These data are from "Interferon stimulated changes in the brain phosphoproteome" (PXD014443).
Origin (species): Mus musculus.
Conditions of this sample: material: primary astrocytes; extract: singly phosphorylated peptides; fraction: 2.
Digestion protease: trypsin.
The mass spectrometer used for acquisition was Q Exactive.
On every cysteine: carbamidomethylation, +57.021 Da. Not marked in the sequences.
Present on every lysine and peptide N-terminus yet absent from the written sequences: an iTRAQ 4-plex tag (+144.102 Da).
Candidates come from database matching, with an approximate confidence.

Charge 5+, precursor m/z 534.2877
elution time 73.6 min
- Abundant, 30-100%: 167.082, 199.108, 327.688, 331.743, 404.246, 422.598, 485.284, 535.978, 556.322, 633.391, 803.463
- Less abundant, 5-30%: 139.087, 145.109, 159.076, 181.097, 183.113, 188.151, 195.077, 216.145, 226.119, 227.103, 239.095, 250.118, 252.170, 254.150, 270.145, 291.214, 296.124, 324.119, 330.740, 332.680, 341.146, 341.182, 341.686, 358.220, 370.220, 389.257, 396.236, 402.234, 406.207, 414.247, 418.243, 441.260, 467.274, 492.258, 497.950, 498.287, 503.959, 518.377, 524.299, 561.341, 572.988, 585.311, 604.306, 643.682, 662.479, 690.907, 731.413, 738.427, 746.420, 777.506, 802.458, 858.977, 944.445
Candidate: APTAALS[Phospho]PEPQDSKEDVKK
Confidence: very strong, 99%
Calculated monoisotopic mass: 2666.4015 Da | Precursor mass error: +0.2 ppm | Backbone bonds with an ion: 10 of 18 | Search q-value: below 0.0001 | Stretches of unproven order: P2-T3, L6-E9, P10-Q11, S13-E15, V17-K18
Fragment matches: 145.109 (intact tag) | 181.097 (internal-PT-H2O) | 188.151 (a1) | 199.108 (internal-PT) | 216.145 (b1) | 226.119 (internal-PQ) | 227.103 (internal-PE) | 270.145 (internal-PTA) | 291.214 (y1) | 331.743 (y3++) | 341.146 (internal-PQD) | 341.182 (internal-PTAA) | 389.257 (y4++) | 396.236 (b3-H2O) | 414.247 (b3) | 422.598 (y7+++) | 467.274 (b4-H2O) | 485.284 (b4) | 535.978 (y10+++) | 556.322 (b5) | 604.306 (internal-DSKE) | 633.391 (y7++) | 662.479 (y3) | 690.907 (y8++) | 738.427 (b7-H3PO4) | 746.420 (y9-NH3++) | 777.506 (y4) | 803.463 (y10++) | 858.977 (y11-H2O++)